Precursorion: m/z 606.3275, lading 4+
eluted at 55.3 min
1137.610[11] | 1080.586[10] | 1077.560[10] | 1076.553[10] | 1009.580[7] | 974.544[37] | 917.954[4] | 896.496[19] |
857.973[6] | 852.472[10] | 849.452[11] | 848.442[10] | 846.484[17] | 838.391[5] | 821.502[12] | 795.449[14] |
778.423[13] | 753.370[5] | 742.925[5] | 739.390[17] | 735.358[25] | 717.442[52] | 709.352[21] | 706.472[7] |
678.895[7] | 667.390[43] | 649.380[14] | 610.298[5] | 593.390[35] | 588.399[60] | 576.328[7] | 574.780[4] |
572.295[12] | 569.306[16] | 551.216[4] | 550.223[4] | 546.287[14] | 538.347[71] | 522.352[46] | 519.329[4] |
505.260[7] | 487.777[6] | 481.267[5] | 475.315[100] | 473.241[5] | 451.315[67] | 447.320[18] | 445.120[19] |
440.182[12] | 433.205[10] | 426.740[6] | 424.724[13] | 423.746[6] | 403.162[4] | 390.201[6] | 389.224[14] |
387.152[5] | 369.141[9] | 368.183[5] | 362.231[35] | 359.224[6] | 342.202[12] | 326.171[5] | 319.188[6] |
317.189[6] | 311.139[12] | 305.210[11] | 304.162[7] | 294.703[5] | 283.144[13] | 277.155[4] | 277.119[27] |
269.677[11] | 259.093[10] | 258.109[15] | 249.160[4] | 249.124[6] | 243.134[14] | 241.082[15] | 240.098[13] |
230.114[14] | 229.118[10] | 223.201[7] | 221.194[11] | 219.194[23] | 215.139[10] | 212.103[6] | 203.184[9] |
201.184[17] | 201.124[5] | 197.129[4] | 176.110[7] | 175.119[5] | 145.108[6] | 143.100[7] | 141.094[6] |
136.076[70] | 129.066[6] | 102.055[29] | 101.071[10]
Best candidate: [+304.2054]-GILEEQYFELTQESK[+304.2054], very strong, 99%
Mods: an iTRAQ 8-plex tag on the N-terminus and an iTRAQ 8-plex tag on K15; Molecular formula: C95[13C]14H172N24[15N]2O35; Monoisotopic mass: 2421.2889 Da; Share of listed intensity explained: 61%; Bonds covered: 13 of 14; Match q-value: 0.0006; From protein: Rho-associated protein kinase 1 (Rock1, Q63644); Protein positions: 907-921; Neutral mass: 2421.281 Da; Residues whose order the peaks leave open: F8-E9
Peak assignments: immonium Q = 101.071, immonium E = 102.055, immonium Y = 136.076, int(LT-H2O) = 197.129, int(TQ-H2O) = 212.103, int(LT) = 215.139, int(TQ) = 230.114, int(EQ-H2O) = 240.098, int(EE-H2O) = 241.082, int(LE) = 243.134, int(FE-CO) = 249.124, int(EQ) = 258.109, int(EE) = 259.093, y2++ = 269.677, int(FE) = 277.119, int(YF-CO) = 283.144, intact tag = 305.210, int(YF) = 311.139, b1+ = 362.231, int(EEQ-H2O) = 369.141, int(EEQ) = 387.152, y4-H2O++ = 389.224, int(FEL) = 390.201, int(YFE) = 440.182, a2+ = 447.320, y1+ = 451.315, b2+ = 475.315, y2+ = 538.347, b3+ = 588.399, y3-H2O+ = 649.380, y3+ = 667.390, b4+ = 717.442, y4-NH3+ = 778.423, y4+ = 795.449, b5+ = 846.484, y5+ = 896.496, y12++ = 917.954, b6+ = 974.544, y6+ = 1009.580, b7+ = 1137.610

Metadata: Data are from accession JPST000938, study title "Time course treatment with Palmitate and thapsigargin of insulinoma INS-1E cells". The biological material was derived from Rattus rattus. Recorded for this sample: material: INS-1E insulinoma cells; strain: INS-1E. The protein sample was treated with trypsin for digestion. Fragmentation: HCD; instrument: LTQ Orbitrap Velos.